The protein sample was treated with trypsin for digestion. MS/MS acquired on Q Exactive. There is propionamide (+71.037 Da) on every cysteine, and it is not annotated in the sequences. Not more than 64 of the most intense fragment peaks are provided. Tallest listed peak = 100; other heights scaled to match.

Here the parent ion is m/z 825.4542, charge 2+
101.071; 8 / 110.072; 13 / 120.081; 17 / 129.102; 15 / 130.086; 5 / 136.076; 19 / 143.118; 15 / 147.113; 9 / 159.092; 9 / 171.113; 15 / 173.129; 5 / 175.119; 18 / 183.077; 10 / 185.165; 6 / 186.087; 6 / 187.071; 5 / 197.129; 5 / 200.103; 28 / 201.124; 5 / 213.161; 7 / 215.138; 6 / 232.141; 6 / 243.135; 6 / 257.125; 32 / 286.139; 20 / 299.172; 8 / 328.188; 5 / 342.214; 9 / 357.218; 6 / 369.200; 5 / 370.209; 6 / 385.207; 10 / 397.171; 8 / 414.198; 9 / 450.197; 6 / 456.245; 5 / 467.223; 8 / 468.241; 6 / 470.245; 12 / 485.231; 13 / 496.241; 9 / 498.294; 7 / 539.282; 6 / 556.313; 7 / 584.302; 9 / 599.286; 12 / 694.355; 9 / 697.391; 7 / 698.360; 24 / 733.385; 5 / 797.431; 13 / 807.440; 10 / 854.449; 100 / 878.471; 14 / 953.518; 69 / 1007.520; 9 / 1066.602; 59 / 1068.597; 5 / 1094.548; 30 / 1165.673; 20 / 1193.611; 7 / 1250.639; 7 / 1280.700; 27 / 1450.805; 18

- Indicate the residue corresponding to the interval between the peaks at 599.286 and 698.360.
  The gap comes to 99.074. The residue that fits is valine (V), residue mass 99.068.

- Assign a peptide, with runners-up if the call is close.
  AQGLDVLVGVVETHGR (prob. 99%)

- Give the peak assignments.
  y1 = 175.119, y2 = 232.141, y3 = 369.200, y4 = 470.245, y5 = 599.286, y6 = 698.360, y7 = 797.431, y8 = 854.449, y9 = 953.518, y10 = 1066.602, y11 = 1165.673, y12 = 1280.700, y14 = 1450.805, b2 = 200.103, b3 = 257.125, b4 = 370.209, b5 = 485.231, b6 = 584.302, b7 = 697.391, b2-17 = 183.077, b5-18 = 467.223, a4 = 342.214, a6 = 556.313, internal-GL-28 = 143.118, internal-GL = 171.113, internal-VL-28 = 185.165, internal-QG = 186.087, internal-VL = 213.161, internal-GLD = 286.139, internal-QGL = 299.172, internal-LDV = 328.188, internal-GLDV = 385.207, internal-QGLD = 414.198, Q immonium = 101.071, H immonium = 110.072

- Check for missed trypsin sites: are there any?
  No missed cleavages.

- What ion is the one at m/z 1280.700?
  The signal at m/z 1280.700 corresponds to y12, namely the last 12 residues (DVLVGVVETHGR), charge 1+.

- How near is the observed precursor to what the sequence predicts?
  Against the calculated m/z of 825.4521, the error is +2.5 ppm.

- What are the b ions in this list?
  b2, b3, b4, b5, b6 and b7.